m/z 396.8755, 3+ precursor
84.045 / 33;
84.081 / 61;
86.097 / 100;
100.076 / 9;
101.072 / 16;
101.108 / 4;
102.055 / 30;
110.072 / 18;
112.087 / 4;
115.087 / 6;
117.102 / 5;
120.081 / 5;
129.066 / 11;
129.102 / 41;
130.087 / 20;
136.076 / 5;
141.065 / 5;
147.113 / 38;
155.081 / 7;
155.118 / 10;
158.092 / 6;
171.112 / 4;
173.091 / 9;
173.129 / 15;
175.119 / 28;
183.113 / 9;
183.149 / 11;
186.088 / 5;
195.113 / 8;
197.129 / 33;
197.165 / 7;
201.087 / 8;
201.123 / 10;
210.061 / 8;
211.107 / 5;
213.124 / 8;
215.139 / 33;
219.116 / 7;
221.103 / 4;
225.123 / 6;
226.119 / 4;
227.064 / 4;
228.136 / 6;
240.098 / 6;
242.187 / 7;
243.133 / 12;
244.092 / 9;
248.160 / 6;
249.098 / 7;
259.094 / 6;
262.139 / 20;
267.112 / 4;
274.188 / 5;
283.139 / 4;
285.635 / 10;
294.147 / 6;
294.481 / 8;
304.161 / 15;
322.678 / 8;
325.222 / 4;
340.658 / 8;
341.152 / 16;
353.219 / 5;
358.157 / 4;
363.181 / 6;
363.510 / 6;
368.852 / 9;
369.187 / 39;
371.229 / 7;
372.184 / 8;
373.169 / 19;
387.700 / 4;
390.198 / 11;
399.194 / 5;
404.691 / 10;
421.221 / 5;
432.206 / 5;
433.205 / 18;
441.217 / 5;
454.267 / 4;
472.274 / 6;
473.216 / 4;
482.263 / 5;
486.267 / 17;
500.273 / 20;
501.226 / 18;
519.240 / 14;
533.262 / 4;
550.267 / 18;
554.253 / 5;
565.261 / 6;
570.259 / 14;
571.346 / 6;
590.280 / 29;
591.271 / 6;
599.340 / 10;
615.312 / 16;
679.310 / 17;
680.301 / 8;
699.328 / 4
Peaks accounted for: y1 +K at 147.113, y2 +D at 262.139, y3 +Q at 390.198, y4 +E at 519.240, y5 +A at 590.280, b2 +KI at 242.187, b3 +E at 371.229, b4 +E at 500.273, b5 +V at 599.340, y1-H2O at 129.102, y1-NH3 at 130.087, y3-H2O at 372.184, y3-NH3 at 373.169, y4-H2O at 501.226, b3-H2O at 353.219, b4-H2O at 482.263, a1 at 101.108, a4 at 472.274, a5 at 571.346, Imm-E-H2O at 84.045, Imm-K-NH3 at 84.081, Imm-L/I at 86.097, Imm-Q at 101.072, Imm-E at 102.055
Proposed peptide: KIEEVAEQDK
Estimated confidence: 99%
Lower-ranked matches: nothing close
Error: +1.1 ppm | Explained intensity: 43% | Cleavages seen: 8 of 9 | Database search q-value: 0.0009 | Organism: Caenorhabditis elegans | Order taken from the database: K1-I2

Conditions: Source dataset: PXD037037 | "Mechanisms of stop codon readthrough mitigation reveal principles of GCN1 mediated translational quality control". The study covers Caenorhabditis elegans and Homo sapiens. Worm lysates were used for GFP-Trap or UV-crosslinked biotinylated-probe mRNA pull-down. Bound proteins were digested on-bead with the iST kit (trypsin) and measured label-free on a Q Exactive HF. Digest: trypsin. Note that the data were acquired on Q Exactive HF with HCD fragmentation.